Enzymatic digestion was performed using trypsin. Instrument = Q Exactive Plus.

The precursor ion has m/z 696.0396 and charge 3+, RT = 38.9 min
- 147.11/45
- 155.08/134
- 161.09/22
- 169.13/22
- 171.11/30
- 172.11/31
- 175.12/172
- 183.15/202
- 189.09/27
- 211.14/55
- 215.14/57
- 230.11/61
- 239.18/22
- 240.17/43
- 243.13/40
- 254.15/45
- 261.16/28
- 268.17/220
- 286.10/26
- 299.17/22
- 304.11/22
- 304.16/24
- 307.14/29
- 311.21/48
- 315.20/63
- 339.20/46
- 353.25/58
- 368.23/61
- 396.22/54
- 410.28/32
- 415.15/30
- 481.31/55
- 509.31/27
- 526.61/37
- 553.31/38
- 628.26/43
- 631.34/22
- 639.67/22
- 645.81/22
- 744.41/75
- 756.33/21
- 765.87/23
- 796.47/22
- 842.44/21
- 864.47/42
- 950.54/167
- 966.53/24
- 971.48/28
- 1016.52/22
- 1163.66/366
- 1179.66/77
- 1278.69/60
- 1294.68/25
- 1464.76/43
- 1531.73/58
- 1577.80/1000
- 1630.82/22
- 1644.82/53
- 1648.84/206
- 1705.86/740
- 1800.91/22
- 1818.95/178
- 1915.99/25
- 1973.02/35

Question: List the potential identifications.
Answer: LGPLGAP(+15.99)GEDGRPGPPGSIGIR (prob. 85%)

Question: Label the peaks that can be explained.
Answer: 155.08 (int. GP), 171.11 (b2), 175.12 (y1), 183.15 (int. PL-CO), 211.14 (int. PL), 240.17 (a3), 268.17 (b3), 339.20 (int. PLGA), 415.15 (int. P(+15.99)GED), 481.31 (a6), 509.31 (b6), 628.26 (int. P(+15.99)GEDGR), 631.34 (y13-NH3(2+)), 796.47 (y8), 950.54 (y10), 1163.66 (y12), 1278.69 (y13), 1464.76 (y15), 1577.80 (y16), 1630.82 (y17-H2O), 1648.84 (y17), 1705.86 (y18), 1818.95 (y19), 1915.99 (y20), 1973.02 (y21)

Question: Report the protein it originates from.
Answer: Collagen type V alpha 2 chain (COL5A2, A0A8C0N620), residues 587 to 608.

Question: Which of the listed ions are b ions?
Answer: b2, b3 and b6.